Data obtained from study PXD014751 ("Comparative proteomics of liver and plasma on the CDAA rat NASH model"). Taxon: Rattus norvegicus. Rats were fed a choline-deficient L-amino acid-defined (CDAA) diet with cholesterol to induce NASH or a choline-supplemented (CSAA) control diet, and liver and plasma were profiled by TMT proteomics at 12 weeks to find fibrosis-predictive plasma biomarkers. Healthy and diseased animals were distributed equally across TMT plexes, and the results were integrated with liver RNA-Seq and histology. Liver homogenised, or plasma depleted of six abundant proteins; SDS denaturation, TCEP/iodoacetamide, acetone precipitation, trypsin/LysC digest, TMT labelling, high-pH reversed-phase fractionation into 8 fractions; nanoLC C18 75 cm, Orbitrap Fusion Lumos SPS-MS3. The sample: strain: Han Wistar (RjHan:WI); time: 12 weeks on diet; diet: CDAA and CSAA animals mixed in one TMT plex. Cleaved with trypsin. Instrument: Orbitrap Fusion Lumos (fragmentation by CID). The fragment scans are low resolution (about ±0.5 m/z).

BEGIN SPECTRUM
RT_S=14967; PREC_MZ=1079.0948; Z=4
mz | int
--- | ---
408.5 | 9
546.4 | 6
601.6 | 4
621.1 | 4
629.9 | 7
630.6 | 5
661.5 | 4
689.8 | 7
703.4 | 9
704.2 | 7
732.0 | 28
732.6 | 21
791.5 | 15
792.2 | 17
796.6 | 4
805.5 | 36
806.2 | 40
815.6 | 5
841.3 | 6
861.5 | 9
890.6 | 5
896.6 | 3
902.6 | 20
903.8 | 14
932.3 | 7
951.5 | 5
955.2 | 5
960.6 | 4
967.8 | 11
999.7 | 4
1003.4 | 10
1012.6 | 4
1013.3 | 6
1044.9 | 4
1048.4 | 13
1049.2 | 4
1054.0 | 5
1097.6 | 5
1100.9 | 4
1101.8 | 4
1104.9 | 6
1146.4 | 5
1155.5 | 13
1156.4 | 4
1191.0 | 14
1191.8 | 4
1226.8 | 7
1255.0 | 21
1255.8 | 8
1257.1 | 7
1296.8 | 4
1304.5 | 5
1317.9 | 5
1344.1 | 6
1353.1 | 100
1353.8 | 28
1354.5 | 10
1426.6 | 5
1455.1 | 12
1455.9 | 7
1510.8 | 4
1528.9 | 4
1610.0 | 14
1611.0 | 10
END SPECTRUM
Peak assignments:
y3: 546.4
y4: 661.5
y6: 861.5
y7: 960.6
y8: 1097.6
y10: 1296.8
y12: 1510.8
y15^2+: 890.6
y16^2+: 955.2
y17^2+: 1012.6
y18^2+: 1048.4
y20^2+: 1155.5
y21^2+: 1191.0
y23^2+: 1255.0
y24^2+: 1304.5
y25^2+: 1353.1
y25^3+: 902.6
y26^2+: 1426.6
y27^2+: 1455.1
b3: 815.6
b3^2+: 408.5
b5: 999.7
b6: 1100.9
b7^2+: 601.6
b8^2+: 629.9
b9^2+: 703.4
b10^2+: 732.0
b11: 1610.0
b11^2+: 805.5
b14^2+: 932.3
b15^2+: 967.8
b16^2+: 1003.4
b11 M+1: 1611.0
Possible peptides: {"(tmt)-K(tmt)LDALTTGFGFPVGAATLADEVGIDVAQHVAEDLGK(tmt)": "99%"}
Modified residues: a TMT 6/10/11-plex tag on the N-terminus, a TMT 6/10/11-plex tag on K1 and a TMT 6/10/11-plex tag on K36; Monoisotopic mass: 4312.3563 Da; Mass error: -1.4 ppm; Protein: Trifunctional enzyme subunit alpha, mitochondrial (Hadha, Q64428); Location: 570-605; Taxon: Rattus norvegicus; Order not fixed by the main ion series: K1-D3, A4-L5, T17-L18, V22-I24, D25-V26, A27-Q28, A31-E32, L34-K36